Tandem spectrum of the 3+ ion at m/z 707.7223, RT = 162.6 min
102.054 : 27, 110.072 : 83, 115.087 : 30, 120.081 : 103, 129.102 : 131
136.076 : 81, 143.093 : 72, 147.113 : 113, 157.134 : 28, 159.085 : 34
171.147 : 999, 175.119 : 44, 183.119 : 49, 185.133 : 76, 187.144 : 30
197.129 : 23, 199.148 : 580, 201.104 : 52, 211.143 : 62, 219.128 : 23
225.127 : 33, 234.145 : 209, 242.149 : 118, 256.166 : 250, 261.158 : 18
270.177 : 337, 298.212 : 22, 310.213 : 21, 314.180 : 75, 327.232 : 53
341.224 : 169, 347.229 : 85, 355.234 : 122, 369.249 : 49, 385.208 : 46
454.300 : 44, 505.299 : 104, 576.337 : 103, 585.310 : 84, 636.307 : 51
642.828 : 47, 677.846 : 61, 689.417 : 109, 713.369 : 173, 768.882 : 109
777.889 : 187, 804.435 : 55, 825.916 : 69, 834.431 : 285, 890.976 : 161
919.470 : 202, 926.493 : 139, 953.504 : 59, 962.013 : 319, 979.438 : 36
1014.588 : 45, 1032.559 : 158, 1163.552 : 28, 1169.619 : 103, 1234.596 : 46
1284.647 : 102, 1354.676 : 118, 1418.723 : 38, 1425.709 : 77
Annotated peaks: 147.113 (y1+) | 234.145 (y2+) | 347.229 (y3+) | 505.299 (y5+) | 576.337 (y6+) | 689.417 (y7+) | 804.435 (y8+) | 919.470 (y9+) | 1032.559 (y10+) | 1169.619 (y11+) | 585.310 (y11++) | 1354.676 (y13+) | 677.846 (y13++) | 1425.709 (y14+) | 713.369 (y14++) | 777.889 (y15++) | 834.431 (y16++) | 890.976 (y17++) | 926.493 (y18++) | 962.013 (y19++) | 270.177 (b3+) | 341.224 (b4+) | 454.300 (b5+) | 129.102 (y1-H2O+) | 768.882 (y15-H2O++) | 825.916 (y16-NH3++) | 953.504 (y19-NH3++) | 171.147 (a2+) | 242.149 (int. VAA) | 256.166 (int. AAL) | 298.212 (int. ALI) | 355.234 (int. VAAL) | 369.249 (int. AALI) | 385.208 (int. IEAA) | 102.054 (imm(E)) | 110.072 (imm(H))
Candidate: VVAALIEAANHIDDIAGTLSK
Conf.: secure, 99%
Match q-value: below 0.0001
Precursor neutral mass: 2120.145 Da
Order not shown by the fragments: A9-N10, G17-T18

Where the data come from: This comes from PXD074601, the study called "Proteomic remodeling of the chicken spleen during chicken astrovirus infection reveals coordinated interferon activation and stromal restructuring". organism=Gallus gallus. Recorded for this sample: strain: specific-pathogen-free White Leghorn; material: spleen; time: 4 days post-infection. The proteins were cleaved with trypsin. Data acquired on Q Exactive.